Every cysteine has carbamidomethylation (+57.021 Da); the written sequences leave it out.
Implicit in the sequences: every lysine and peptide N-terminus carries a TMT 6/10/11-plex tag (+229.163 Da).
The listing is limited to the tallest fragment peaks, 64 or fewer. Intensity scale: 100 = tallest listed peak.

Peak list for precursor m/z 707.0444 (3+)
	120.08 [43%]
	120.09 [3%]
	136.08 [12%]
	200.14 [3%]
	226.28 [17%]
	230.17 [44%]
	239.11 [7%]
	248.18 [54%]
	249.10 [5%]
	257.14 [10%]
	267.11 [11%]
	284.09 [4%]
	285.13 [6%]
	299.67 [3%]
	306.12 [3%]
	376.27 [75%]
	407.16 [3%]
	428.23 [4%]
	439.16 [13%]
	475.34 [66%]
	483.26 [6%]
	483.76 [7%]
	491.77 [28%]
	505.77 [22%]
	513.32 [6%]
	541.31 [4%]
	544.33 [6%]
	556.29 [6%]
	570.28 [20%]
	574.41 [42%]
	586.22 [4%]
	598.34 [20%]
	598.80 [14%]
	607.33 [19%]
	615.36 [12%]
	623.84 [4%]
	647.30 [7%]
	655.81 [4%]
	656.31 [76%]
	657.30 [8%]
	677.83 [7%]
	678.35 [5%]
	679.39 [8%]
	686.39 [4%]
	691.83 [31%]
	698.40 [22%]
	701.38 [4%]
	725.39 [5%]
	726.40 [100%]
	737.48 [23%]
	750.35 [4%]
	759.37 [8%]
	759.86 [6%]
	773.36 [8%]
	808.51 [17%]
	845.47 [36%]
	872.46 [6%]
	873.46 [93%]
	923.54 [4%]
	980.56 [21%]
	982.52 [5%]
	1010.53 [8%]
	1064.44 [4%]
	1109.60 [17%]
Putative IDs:
1) Q(-17.03)SIGQFHEGDAYVVK, probability 70%
2) another sequence or form, probability 30%
Precursor neutral mass: 2118.111 Da
Peak labels:
	120.08 [43%] = Imm-F
	120.09 [3%] = ?
	136.08 [12%] = Imm-Y
	200.14 [3%] = ?
	226.28 [17%] = ?
	230.17 [44%] = cleaved tag
	239.11 [7%] = int HE-CO
	248.18 [54%] = ?
	249.10 [5%] = int HE-H2O
	257.14 [10%] = int FH-CO
	267.11 [11%] = int HE
	284.09 [4%] = ?
	285.13 [6%] = int FH
	299.67 [3%] = ?
	306.12 [3%] = ?
	376.27 [75%] = y1
	407.16 [3%] = int GDAY
	428.23 [4%] = b2
	439.16 [13%] = int HEGD
	475.34 [66%] = y2
	483.26 [6%] = ?
	483.76 [7%] = ?
	491.77 [28%] = ?
	505.77 [22%] = b7²⁺
	513.32 [6%] = a3
	541.31 [4%] = b3
	544.33 [6%] = ?
	556.29 [6%] = ?
	570.28 [20%] = b8²⁺
	574.41 [42%] = y3
	586.22 [4%] = ?
	598.34 [20%] = b4
	598.80 [14%] = b9²⁺
	607.33 [19%] = ?
	615.36 [12%] = ?
	623.84 [4%] = y9²⁺
	647.30 [7%] = b10-H2O²⁺
	655.81 [4%] = ?
	656.31 [76%] = b10²⁺
	657.30 [8%] = ?
	677.83 [7%] = ?
	678.35 [5%] = ?
	679.39 [8%] = ?
	686.39 [4%] = ?
	691.83 [31%] = b11²⁺
	698.40 [22%] = a5
	701.38 [4%] = ?
	725.39 [5%] = ?
	726.40 [100%] = b5
	737.48 [23%] = y4
	750.35 [4%] = ?
	759.37 [8%] = ?
	759.86 [6%] = ?
	773.36 [8%] = b12²⁺
	808.51 [17%] = y5
	845.47 [36%] = a6
	872.46 [6%] = ?
	873.46 [93%] = b6
	923.54 [4%] = y6
	980.56 [21%] = y7
	982.52 [5%] = ?
	1010.53 [8%] = b7
	1064.44 [4%] = ?
	1109.60 [17%] = y8

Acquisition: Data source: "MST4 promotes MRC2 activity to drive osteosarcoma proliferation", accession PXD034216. Organism: Homo sapiens. Experimental condition: strain: SaOS-2; material: osteosarcoma cells; tmt mix: MST4 overexpression and empty vector control, three replicates each. enzyme=trypsin. Recorded with HCD fragmentation (instrument: Orbitrap Fusion).